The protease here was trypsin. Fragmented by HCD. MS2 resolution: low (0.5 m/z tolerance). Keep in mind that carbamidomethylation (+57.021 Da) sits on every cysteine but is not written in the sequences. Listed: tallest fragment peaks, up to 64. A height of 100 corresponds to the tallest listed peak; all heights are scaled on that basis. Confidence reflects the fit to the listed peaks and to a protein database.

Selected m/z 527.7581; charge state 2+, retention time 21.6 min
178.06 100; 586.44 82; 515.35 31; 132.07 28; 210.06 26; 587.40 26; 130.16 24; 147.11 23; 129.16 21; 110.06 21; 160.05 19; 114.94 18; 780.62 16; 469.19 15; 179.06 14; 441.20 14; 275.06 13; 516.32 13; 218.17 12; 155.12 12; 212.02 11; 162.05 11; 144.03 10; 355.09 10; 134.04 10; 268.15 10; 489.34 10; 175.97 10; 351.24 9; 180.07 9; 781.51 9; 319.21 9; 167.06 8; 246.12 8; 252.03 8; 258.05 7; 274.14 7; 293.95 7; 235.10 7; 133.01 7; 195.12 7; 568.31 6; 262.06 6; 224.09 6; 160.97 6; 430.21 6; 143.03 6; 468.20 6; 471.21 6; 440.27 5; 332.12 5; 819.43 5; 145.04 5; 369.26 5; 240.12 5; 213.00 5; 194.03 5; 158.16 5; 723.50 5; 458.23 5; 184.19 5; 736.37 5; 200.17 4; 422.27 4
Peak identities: 586.44 is y6 | 587.40 is y6 isotope | 147.11 is y1 | 129.16 is y1-18 | 110.06 is H immonium | 469.19 is b4 | 441.20 is a4 | 275.06 is b2 | 218.17 is y2 | 489.34 is y5 | 319.21 is y3 | 258.05 is b2-17 | 568.31 is y6-18 | 332.12 is b3 | 819.43 is b8-18 | 723.50 is y7 | 736.37 is b7 | 200.17 is y2-18
Top candidate: NCGHPGITAK (99%)
PTMs: only the fixed ones
Theoretical neutral mass: 1053.5026 Da
Precursor mass error: -0.9 ppm
Share of listed intensity explained: 34%
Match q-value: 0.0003
Measured neutral mass: 1053.502 Da